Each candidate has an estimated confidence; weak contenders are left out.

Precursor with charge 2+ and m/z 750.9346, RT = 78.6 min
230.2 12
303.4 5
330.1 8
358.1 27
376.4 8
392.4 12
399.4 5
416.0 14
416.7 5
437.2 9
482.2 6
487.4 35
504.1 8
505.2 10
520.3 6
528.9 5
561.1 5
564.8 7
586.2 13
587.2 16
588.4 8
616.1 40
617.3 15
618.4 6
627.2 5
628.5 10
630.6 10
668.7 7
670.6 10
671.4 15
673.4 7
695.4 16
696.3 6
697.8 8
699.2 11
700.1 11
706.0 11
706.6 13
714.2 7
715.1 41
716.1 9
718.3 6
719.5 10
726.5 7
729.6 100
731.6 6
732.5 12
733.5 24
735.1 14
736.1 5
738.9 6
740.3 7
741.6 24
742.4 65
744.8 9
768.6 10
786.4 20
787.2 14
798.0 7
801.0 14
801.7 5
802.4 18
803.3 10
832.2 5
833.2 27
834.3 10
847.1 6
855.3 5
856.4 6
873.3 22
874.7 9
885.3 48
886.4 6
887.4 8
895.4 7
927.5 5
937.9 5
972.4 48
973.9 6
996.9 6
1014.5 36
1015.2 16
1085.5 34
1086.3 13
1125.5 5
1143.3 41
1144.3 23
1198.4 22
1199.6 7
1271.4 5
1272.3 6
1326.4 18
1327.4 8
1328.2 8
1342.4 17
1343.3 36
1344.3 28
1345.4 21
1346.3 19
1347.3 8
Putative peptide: [TMT6plex]-QEEVSAVIIQR 85% or [TMT6plex]-QEEVSAIVIQR 15%
The evidence is split between these peptides.
PTMs: a TMT 6/10/11-plex tag on the N-terminus | Formula: C62[13C]4H114N17[15N]O21 | Calculated mass: 1499.8510 Da | Precursor mass error: +2.4 ppm | Matched intensity: 39% | Bond coverage: 9 of 10 | Order not fixed by the main ion series: Q10-R11
Interpreted peaks, assuming the first: y3+ at 416.0; y5+ at 628.5; y6+ at 699.2; y7+ at 786.4; y8+ at 885.3; y9+ at 1014.5; y10+ at 1143.3; b1+ at 358.1; b2+ at 487.4; b3+ at 616.1; b4+ at 715.1; b5+ at 802.4; b6+ at 873.3; b7+ at 972.4; b8+ at 1085.5; b9+ at 1198.4; y10-H2O+ at 1125.5; b6-H2O+ at 855.3; b6-NH3+ at 856.4; a1+ at 330.1; b3+ 13C at 617.3; b4+ 13C at 716.1; b5+ 13C at 803.3; y8+ 13C at 886.4; b8+ 13C at 1086.3; y10+ 13C at 1144.3; b9+ 13C at 1199.6

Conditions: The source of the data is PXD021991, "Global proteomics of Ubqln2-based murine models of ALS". Organisms in this study: Homo sapiens and Mus musculus. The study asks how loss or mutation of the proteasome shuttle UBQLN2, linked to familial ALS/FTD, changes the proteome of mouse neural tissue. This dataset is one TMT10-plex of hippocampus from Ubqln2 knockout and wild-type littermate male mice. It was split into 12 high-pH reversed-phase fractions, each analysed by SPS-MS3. Conditions of this sample: material: hippocampus; tmt channels: Ubqln2 knockout and wild type littermates mixed; method: TMT10-plex SPS-MS3, Orbitrap Fusion; fraction: 11. Cleaved with trypsin. Fragmented using CID. Fragment m/z values are accurate only to about 0.5.